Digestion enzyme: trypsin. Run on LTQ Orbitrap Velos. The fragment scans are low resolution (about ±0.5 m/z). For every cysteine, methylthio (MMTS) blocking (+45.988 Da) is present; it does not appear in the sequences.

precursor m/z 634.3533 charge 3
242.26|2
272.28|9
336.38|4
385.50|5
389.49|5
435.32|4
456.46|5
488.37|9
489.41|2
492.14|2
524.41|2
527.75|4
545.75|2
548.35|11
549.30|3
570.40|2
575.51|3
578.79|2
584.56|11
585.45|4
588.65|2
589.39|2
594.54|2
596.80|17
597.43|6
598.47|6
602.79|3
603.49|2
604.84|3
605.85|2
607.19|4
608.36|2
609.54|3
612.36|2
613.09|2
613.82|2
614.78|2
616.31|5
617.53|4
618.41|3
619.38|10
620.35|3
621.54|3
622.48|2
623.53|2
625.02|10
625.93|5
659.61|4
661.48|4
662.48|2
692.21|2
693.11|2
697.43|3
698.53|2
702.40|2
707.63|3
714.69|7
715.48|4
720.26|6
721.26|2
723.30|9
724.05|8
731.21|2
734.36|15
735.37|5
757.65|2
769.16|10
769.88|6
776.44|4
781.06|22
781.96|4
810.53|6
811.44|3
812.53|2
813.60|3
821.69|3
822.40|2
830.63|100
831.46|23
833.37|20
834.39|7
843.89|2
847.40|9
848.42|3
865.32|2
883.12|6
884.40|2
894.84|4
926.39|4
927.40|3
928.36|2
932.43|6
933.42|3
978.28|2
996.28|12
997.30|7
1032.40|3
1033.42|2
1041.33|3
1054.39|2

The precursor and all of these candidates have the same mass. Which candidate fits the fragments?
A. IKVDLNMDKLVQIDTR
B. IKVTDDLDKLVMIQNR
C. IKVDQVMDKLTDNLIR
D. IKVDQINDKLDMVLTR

D
Count of matched b and y ions: 10 for A, 6 for B, 11 for C and 22 for D.

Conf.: very high
Matched peaks: 242.26 b2 | 488.37 y4 | 489.41 y4 iso1 | 584.56 b10^2 | 596.80 y15^3 | 602.79 y10^2 | 619.38 y5 | 620.35 y5 iso1 | 697.43 b6 | 723.30 y12^2 | 734.36 y6 | 735.37 y6 iso1 | 781.06 y13^2 | 830.63 y14^2 | 847.40 y7 | 848.42 y7 iso1